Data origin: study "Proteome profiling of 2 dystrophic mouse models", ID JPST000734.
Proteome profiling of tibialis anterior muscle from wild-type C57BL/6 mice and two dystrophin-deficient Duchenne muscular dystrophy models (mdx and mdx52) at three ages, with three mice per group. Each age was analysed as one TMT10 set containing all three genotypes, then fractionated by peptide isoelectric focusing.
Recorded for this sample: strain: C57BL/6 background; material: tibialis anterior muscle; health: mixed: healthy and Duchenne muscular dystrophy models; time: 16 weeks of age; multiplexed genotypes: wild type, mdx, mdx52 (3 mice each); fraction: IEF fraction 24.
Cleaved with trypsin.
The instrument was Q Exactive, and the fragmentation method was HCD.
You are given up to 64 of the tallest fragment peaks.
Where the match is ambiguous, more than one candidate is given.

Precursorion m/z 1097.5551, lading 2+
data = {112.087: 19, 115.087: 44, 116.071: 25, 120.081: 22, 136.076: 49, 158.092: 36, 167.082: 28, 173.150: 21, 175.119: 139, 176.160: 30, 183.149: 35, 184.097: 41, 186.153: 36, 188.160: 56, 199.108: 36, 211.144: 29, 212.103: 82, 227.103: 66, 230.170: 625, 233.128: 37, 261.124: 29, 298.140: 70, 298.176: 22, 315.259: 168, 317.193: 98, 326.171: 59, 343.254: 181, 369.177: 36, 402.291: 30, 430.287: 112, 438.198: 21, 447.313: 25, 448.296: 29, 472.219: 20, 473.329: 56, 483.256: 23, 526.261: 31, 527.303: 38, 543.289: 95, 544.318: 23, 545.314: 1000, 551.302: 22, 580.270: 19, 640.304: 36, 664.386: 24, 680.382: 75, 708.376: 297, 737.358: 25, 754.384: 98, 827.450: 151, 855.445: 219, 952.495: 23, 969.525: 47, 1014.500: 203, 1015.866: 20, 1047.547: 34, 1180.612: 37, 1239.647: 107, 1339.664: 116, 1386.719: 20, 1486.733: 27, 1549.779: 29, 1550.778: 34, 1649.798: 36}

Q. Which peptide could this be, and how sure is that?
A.
  (+229.16)-LSDYFPK(+100.02)PYPNPEAAR (90%)

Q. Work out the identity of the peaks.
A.
- b3, 545.314
- intact tag, 230.170
- b4, 708.376
- b5, 855.445
- y9, 1014.500
- b1, 343.254
- a1, 315.259
- a5, 827.450
- y1, 175.119
- y11, 1339.664
- b2, 430.287
- y3, 317.193
- y7, 754.384
- y5, 543.289
- int(PN), 212.103
- a4, 680.382
- int(PEA), 298.140
- int(PE), 227.103
- int(PK(+100.02)), 326.171
- imm(Y), 136.076
- b3-H2O, 527.303
- int(PY-CO), 233.128
- b7, 1180.612
- y6-NH3, 640.304
- y1-NH3, 158.092
- y13, 1649.798
- int(PEAA), 369.177
- int(PE-CO), 199.108
- y5-NH3, 526.261
- a2, 402.291
- int(PY), 261.124
- y12, 1486.733
- y7-NH3, 737.358
- b6, 952.495
- imm(F), 120.081
- int(PK(+100.02)-CO), 298.176
- int(PNPE), 438.198
- int(PYPN), 472.219
- int(PNPEAA), 580.270
- imm(R-NH3), 112.087

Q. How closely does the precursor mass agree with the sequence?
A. The expected m/z is 1097.5545, making the error +0.5 ppm.

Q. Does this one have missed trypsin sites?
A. Zero missed sites.